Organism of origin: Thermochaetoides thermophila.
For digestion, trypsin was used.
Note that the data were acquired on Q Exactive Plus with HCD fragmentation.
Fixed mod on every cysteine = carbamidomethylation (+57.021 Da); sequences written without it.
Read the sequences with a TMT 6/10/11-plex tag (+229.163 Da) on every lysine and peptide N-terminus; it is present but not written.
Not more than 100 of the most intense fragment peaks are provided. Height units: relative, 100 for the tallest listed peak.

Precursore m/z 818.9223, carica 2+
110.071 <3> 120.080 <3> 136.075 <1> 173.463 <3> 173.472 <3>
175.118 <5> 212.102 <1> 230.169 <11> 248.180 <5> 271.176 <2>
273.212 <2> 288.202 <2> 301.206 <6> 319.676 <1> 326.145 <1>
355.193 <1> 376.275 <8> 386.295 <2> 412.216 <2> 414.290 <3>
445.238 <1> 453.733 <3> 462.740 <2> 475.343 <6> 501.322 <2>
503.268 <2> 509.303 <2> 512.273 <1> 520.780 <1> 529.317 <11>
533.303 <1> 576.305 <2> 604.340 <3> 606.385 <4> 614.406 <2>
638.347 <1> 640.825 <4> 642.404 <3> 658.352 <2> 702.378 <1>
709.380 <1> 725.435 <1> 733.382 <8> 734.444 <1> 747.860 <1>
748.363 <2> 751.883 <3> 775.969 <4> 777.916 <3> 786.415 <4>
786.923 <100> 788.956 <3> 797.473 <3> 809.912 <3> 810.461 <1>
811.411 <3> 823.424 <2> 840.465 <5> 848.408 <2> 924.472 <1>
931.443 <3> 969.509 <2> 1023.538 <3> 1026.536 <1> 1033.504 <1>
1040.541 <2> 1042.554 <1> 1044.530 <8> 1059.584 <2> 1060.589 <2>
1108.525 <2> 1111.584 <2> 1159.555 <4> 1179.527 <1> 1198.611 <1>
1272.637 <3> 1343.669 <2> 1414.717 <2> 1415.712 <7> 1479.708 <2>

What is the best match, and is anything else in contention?
1. AIDLM(+15.99)DEAASSLR - 99%

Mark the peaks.
175.12 (y1); 230.17 (cleaved tag); 271.18 (y2-17); 273.21 (a1); 288.20 (y2); 301.21 (b1); 386.30 (a2); 414.29 (b2); 445.24 (y4-17); 501.32 (a3); 529.32 (b3); 533.30 (y5); 604.34 (y6); 614.41 (a4); 642.40 (b4); 725.44 (b5-64); 733.38 (y7); 786.92 (parent-64^2); 809.91 (parent-18^2); 840.47 (b6-64); 848.41 (y8); 931.44 (y9-64); 969.51 (b7-64); 1033.50 (b7); 1040.54 (b8-64); 1044.53 (y10-64); 1108.53 (y10); 1111.58 (b9-64); 1159.56 (y11-64); 1198.61 (b10-64); 1272.64 (y12-64)

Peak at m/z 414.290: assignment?
Peak at m/z 414.290, assigned b2: the first 2 residues (AI), charge 1+.

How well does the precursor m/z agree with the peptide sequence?
The calculated m/z is 818.9243, so the error is -2.5 ppm.

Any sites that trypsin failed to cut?
Zero missed sites.

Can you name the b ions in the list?
b1, b2, b3, b4 and b7.